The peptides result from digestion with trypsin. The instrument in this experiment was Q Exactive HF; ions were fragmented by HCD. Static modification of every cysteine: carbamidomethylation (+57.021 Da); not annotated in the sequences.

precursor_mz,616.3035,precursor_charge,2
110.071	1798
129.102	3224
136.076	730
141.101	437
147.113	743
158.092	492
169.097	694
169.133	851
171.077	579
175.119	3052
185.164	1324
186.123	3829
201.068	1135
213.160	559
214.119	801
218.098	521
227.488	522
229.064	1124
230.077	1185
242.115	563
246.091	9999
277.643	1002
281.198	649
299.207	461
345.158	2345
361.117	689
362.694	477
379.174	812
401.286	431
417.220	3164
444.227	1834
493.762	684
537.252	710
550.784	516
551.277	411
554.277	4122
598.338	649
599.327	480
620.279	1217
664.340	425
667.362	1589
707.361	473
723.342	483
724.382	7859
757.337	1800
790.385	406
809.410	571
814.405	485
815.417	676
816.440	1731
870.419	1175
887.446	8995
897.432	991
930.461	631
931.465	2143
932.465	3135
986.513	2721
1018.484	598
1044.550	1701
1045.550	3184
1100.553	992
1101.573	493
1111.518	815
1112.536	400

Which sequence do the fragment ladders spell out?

The precursor ion at m/z 616.3035 carries charge 2+, so its neutral mass is 1230.592 Da.

y ions, from the C-terminus, starting at water plus a proton (19.018):
y1 175.119: +156.101 = R
y? 417.220: +242.101 = possibly N + Q
y? 554.277: +137.057 = H
y? 667.362: +113.085 = L/I
y? 724.382: +57.020 = G
y? 887.446: +163.064 = Y
y? 986.513: +99.067 = V
y? 1100.553: +114.040 = N
Last y ion to whole peptide (MH+): 131.05 = M

b-ion ladder, read starting at the N-terminus, from a single proton (1.007):
b2 246.091: +245.084 = possibly M + N
b3 345.158: +99.067 = V

Partial sequence: MNVYGLH{242.101}R. L stands for leucine or isoleucine, which have the same mass.

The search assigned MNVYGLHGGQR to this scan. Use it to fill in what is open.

Gap 242.101 -> GGQ (242.102)
Calculated mass 1230.593 Da; observed 1230.592 Da.

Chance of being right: 99%
Fragment annotation: {"175.119": "y1+", "417.220": "y4+", "554.277": "y5+", "277.643": "y5++", "667.362": "y6+", "724.382": "y7+", "362.694": "y7++", "887.446": "y8+", "444.227": "y8++", "986.513": "y9+", "493.762": "y9++", "1100.553": "y10+", "550.784": "y10++", "246.091": "b2+", "345.158": "b3+", "158.092": "y1-NH3+", "537.252": "y5-NH3+", "707.361": "y7-NH3+", "870.419": "y8-NH3+", "229.064": "b2-NH3+", "218.098": "a2+", "186.123": "internal NV-CO", "214.119": "internal NV", "110.071": "imm H", "136.076": "imm Y"}